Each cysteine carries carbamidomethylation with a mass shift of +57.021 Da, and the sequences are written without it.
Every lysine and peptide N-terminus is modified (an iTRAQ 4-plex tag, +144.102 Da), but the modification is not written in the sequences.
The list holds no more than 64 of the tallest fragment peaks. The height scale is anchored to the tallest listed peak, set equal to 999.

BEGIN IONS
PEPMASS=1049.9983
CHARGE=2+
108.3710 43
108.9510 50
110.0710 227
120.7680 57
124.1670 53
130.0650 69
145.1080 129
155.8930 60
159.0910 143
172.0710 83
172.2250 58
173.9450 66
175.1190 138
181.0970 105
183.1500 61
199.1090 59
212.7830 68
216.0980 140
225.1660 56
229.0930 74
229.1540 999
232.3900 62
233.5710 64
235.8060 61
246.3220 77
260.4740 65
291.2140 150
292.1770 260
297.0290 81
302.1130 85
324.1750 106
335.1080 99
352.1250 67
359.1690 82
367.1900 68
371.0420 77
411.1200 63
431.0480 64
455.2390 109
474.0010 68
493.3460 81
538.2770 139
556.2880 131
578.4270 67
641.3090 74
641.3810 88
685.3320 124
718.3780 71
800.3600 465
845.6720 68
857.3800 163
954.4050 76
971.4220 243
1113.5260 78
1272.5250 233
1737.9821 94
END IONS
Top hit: FYTEDGNWDLVGNNTPI
Reliability: 99%
Mods: only the fixed ones | Elemental formula: C92[13C]3H135N22[15N]O31 | Mass error: +2.6 ppm | Share of listed intensity explained: 57% | Cleavages seen: 9 of 16 | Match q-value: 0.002 | Precursor neutral mass: 2097.982 Da | Order not fixed by the main ion series: W8-D9, L10-T15, P16-I17
What each peak is:
145.1080  whole tag
159.0910  immonium W
172.0710  internal-GN
181.0970  internal-TP-H2O
199.1090  internal-TP
216.0980  internal-NT
229.0930  internal-NN
229.1540  y2
292.1770  b1
302.1130  internal-WD
455.2390  b2
538.2770  b3-H2O
556.2880  b3
685.3320  b4
800.3600  b5
857.3800  b6
954.4050  b7-NH3
971.4220  b7
1272.5250  b9

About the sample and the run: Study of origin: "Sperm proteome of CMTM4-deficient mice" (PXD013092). Sample: Mus musculus. The sample: material: sperm; itraq mix: Cmtm4 knockout and wild type. The protein sample was treated with trypsin for digestion. What were the spectra measured on? Q Exactive.